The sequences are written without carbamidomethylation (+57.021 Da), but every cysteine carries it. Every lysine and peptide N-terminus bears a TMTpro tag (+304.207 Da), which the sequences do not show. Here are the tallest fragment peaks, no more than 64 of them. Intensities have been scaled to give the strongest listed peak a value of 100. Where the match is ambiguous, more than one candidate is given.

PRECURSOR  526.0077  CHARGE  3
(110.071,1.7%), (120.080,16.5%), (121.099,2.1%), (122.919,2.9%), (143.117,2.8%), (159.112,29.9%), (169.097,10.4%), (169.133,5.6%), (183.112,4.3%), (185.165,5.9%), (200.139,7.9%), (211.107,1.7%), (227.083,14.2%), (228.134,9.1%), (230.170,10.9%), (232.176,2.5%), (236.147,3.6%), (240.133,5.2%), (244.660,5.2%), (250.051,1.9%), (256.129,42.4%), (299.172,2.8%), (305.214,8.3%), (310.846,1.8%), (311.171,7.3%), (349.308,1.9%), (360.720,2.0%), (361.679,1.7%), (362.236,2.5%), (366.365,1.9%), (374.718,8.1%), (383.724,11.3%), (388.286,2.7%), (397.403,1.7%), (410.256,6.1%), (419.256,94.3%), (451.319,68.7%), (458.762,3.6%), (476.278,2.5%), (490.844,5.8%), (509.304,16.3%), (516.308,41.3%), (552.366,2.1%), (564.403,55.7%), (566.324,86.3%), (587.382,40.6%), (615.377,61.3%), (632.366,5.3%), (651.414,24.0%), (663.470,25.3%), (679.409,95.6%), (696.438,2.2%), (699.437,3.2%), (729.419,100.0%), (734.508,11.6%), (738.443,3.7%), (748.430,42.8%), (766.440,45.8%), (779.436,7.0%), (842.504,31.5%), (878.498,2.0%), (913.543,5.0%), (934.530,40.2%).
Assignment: NPVNLAVLK - 99%
Molecular formula: C60[13C]14H128N14[15N]4O18; Theoretical neutral mass: 1575.0005 Da; Precursor error: +0.5 ppm; Backbone bonds with an ion: 8 of 8; Order not fixed by the main ion series: none
Peak identities: 200.139 int(NL-CO), 228.134 int(NL), 299.172 int(NLA), 305.214 tag ion, 311.171 int(PVN), 419.256 b1, 451.319 y1, 516.308 b2, 564.403 y2, 587.382 a3, 615.377 b3, 663.470 y3, 729.419 b4, 734.508 y4, 842.504 b5, 913.543 b6

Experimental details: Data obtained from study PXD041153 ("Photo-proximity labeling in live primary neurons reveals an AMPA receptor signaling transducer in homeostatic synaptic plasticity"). Sample origin: Rattus norvegicus. Experimental condition: material: primary neurons. Cleavage enzyme: trypsin. Measured on Orbitrap Exploris 480. Charge deconvolution was applied to those fragments whose charge was readable.